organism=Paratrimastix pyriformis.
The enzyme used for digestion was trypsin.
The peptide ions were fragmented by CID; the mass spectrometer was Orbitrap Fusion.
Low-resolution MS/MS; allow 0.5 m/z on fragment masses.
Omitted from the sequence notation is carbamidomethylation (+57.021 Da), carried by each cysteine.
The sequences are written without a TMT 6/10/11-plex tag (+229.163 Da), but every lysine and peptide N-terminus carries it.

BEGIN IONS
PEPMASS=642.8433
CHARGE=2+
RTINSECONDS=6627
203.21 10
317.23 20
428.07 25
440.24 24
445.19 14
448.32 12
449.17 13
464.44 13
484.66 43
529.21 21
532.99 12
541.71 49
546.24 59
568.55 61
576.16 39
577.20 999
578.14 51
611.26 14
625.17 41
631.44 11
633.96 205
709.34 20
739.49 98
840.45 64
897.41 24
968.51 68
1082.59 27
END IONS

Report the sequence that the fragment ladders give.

Neutral mass 1283.672 Da (precursor m/z 642.8433, 2+).

Stepping through the y ions from the C-terminus, beginning from water plus a proton (19.018):
y2 203.21: +184.19 = tentatively A + L/I, or P + S, order unknown
y3 317.23: +114.02 = N
y? 546.24: +229.01 = tentatively D + N, or Q + T, order unknown
y? 709.34: +163.10 = Y
MH+ exceeds the last y ion by 575.34, corresponding to tentatively C(+57.02) + W, after taking off the terminal +229.16, order unknown

Take a proton (1.007) as the start and read the b series from the N-terminus:
b2 448.32: +447.31 = tentatively A + F, or A + M(+15.99), or M + S, after taking off the terminal +229.16, order unknown
b4 739.49: +291.17 = tentatively C(+57.02) + M, or Q + Y, order unknown
b5 840.45: +100.96 = T
b6 897.41: +56.96 = G
b7 968.51: +71.10 = A
b8 1082.59: +114.08 = N
Last b -> MH+ - H2O (whole peptide): 184.08 = tentatively A + L/I, or P + S, order unknown

Across the two ladders, b 448.32 to the complement of y 709.34: 128.03 = Q

These steps get as far as [gap 447.31]QYTGAN[gap 184.19], leaving the gaps open.

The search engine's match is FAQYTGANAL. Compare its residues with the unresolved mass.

Gap 447.31 -> [TMT6plex]-FA (447.268)
Gap 184.19 -> AL (184.121)
Peptide mass: 1283.671 Da (calculated).

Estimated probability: 99%
Annotated peaks:
633.96	parent-H2O++
739.49	b_4
968.51	b_7
840.45	b_5
546.24	y_6
1082.59	b_8
897.41	b_6
529.21	y_6-NH3
709.34	y_7
317.23	y_3
448.32	b_2
203.21	y_2